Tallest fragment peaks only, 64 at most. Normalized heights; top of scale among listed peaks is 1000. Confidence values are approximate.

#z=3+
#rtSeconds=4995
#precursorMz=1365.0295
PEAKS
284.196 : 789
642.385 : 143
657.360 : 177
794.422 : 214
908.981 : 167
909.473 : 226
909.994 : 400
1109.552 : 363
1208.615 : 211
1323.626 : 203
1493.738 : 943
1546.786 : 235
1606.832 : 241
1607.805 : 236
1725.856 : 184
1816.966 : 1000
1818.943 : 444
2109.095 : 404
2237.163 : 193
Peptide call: LAVVSTANQDSPLMGEAVAGASGFP(+15.99)IVGLDVWEHAYYLK isolated at M+1 [about even]; else LAVVSTANQDSPLM(+15.99)GEAVAGASGFPIVGLDVWEHAYYLK isolated at M+1 [less likely]
Assigned peaks under the best match: 1493.74 [y12], 284.20 [b3], 1818.94 [y15], 1109.55 [y8], 794.42 [y6], 1208.62 [y9], 1323.63 [y10], 1725.86 [y32^2+], 657.36 [y5], 642.39 [b7]

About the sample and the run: Proteolysis was carried out with trypsin. The instrument was Q Exactive HF, and the fragmentation method was HCD.